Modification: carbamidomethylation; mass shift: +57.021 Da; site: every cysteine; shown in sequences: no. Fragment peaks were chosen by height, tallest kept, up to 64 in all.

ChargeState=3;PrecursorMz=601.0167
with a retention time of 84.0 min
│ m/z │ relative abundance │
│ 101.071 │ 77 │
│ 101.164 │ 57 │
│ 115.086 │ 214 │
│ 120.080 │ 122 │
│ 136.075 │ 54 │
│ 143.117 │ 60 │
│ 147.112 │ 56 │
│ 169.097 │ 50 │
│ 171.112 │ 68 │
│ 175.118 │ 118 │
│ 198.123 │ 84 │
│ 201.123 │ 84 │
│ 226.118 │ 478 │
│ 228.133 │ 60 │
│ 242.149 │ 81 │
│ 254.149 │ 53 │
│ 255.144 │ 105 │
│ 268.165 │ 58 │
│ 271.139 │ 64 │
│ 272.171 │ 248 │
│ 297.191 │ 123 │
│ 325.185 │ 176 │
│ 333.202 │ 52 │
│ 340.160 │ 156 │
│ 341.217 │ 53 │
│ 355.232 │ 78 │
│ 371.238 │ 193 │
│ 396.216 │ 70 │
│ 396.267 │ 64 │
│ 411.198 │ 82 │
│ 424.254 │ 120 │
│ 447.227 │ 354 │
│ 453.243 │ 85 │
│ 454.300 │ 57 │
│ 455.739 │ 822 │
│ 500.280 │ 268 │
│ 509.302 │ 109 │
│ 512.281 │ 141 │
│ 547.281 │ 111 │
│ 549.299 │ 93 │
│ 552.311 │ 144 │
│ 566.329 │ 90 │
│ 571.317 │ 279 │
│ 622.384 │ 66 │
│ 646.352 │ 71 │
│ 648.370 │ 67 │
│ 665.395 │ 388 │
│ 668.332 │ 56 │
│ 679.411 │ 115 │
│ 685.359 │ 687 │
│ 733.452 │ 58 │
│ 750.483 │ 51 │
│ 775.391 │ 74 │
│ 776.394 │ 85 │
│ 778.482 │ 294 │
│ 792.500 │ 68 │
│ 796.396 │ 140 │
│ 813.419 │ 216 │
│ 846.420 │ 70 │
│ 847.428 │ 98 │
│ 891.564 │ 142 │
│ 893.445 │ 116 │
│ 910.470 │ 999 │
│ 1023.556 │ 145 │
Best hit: VGPAVQLILPQNAEVPR
Confidence: confident, 99%
Chemical formula: C81H137N23O23
Matched intensity: 78%
Bonds covered: 14 of 16
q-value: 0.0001
Source protein: UBA domain-containing protein (AXG93_150s1030, A0A176WDX5)
Location: 93-109
Stretches of unproven order: V1-P3
Annotated peaks:
175.118 → y1
272.171 → y2
371.238 → y3
500.280 → y4
571.317 → y5
685.359 → y6
813.419 → y7
910.470 → y8
455.739 → y8++
1023.556 → y9
512.281 → y9++
254.149 → b3
325.185 → b4
424.254 → b5
552.311 → b6
665.395 → b7
778.482 → b8
891.564 → b9
255.144 → y2-NH3
668.332 → y6-NH3
796.396 → y7-NH3
893.445 → y8-NH3
447.227 → y8-NH3++
648.370 → b7-NH3
297.191 → a4
750.483 → a8
169.097 → internal PA
198.123 → internal PQ-CO
226.118 → internal PQ
242.149 → internal QL
268.165 → internal PAV
340.160 → internal PQN
341.217 → internal VQL
355.232 → internal QLI
411.198 → internal PQNA
453.243 → internal LPQN
454.300 → internal VQLI
101.071 → imm(Q)
Probable second peptide in the scan: VAGAAAAAGLSLAEVTAEAR (3+), giving b2 171.112, b3 228.133, y5 547.281, y6 646.352, y7 775.391

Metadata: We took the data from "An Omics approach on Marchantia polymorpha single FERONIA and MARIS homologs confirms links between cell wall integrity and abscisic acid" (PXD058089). Sample: Marchantia polymorpha. Recorded for this sample: run type: fraction series; material: thallus with rhizoids; pooled conditions: Tak-1, Tak-2, Mpfer-1, Mpmri-1; extract: strong cation exchange fractionation; fraction: SCX fraction 6. Protein cleavage by trypsin. How were the spectra acquired? On Q Exactive Plus, using HCD.